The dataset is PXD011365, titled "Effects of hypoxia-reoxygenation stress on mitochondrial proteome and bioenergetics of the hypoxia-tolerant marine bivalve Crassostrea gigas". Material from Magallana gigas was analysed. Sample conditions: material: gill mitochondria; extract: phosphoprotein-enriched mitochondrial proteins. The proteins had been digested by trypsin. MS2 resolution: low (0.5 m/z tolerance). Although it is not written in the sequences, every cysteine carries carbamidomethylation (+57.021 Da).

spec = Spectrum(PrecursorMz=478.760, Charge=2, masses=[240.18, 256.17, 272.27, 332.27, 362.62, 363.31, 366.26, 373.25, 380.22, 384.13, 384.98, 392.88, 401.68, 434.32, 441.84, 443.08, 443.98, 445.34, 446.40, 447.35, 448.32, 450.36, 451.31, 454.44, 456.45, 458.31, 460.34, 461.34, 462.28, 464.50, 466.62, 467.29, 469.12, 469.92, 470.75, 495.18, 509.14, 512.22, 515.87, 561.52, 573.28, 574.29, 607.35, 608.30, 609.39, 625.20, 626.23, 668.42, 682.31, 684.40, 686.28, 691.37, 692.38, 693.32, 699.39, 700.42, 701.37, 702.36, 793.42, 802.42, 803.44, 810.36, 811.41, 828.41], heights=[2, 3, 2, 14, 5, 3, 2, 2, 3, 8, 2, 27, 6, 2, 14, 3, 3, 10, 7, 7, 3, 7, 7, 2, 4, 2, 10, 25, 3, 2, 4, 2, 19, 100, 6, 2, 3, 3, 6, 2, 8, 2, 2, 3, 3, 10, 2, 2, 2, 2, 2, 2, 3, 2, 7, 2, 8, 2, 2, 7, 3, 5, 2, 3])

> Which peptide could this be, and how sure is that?
GPTQQIGQK
Certainty: 0.99

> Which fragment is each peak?
332.27 = y3 +GQK; 445.34 = y4 +I; 573.28 = y5 +Q; 701.37 = y6 +Q; 802.42 = y7 +T; 256.17 = b3 +GPT; 384.13 = b4 +Q; 512.22 = b5 +Q; 625.20 = b6 +I; 682.31 = b7 +G; 810.36 = b8 +Q; 392.88 = y7-H2O²⁺; 607.35 = b6-H2O; 608.30 = b6-NH3; 469.92 = parent-H2O²⁺; 384.98 = b4 13C; 574.29 = y5 13C; 626.23 = b6 13C; 702.36 = y6 13C; 803.44 = y7 13C; 811.41 = b8 13C